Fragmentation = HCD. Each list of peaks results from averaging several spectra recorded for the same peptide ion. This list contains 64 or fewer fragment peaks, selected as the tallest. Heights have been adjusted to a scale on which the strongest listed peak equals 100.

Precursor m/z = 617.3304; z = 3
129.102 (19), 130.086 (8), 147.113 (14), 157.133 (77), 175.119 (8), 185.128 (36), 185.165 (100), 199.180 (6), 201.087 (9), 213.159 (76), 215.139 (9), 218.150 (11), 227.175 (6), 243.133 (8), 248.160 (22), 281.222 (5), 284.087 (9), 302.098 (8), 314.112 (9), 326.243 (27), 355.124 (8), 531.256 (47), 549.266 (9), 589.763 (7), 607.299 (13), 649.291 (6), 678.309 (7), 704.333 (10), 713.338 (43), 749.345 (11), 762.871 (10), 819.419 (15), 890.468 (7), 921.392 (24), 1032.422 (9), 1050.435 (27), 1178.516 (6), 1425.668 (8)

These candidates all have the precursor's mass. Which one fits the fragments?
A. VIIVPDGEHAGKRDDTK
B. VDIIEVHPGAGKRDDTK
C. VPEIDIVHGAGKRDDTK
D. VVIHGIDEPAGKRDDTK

VIIVPDGEHAGKRDDTK, candidate A.

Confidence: confident, 99%
Fragment assignments: {"y1": 147.11, "y2": 248.16, "y8": 890.47, "y11²⁺": 607.30, "y13": 1425.67, "y13²⁺": 713.34, "y14²⁺": 762.87, "b2": 213.16, "b3": 326.24, "y1-H2O": 129.10, "y1-NH3": 130.09, "y13-H2O²⁺": 704.33, "a2": 185.17, "int II-CO": 199.18, "int II": 227.18, "int DGE-H2O": 284.09, "int DGE": 302.10}